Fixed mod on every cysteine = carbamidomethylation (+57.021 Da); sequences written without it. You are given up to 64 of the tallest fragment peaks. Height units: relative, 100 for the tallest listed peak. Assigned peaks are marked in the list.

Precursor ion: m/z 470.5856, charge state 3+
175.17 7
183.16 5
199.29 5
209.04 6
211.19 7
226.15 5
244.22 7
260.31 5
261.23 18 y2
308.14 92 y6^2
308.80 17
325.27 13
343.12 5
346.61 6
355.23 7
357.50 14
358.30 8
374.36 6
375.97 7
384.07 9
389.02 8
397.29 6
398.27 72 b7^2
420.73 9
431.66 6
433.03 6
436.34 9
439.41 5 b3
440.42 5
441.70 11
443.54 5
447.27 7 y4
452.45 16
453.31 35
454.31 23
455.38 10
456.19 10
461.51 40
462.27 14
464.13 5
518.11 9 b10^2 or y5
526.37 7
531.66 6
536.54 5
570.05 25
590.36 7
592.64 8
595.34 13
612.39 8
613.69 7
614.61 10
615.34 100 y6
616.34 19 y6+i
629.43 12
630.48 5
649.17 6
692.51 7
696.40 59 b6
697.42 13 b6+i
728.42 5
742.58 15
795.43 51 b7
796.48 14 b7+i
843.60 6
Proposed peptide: KYFASVVPAADNK (0.99)
Modifications: none | Formula: C65H100N16O19 | Matched intensity: 47% | Cleavages seen: 5 of 12 | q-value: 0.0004 | Taxon: Staphylococcus aureus | Order taken from the database: K1-F3, A4-V6, P8-A9, A10-D11, N12-K13

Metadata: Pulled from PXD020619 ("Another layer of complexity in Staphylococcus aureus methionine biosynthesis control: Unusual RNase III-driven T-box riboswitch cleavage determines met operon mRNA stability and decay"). In terms of species, the sample is from Staphylococcus aureus subsp. aureus str. Newman. Conditions of this sample: strain: Newman; material: cells; medium: chemically defined medium without methionine; treatment: methionine addition after methionine deprivation; dose: 10 mM methionine; time: 60 min after methionine addition; method: Orbitrap Elite, label-free. Proteins were subjected to digestion with trypsin. Fragmentation type: CID. Fragment tolerance: 0.5 m/z.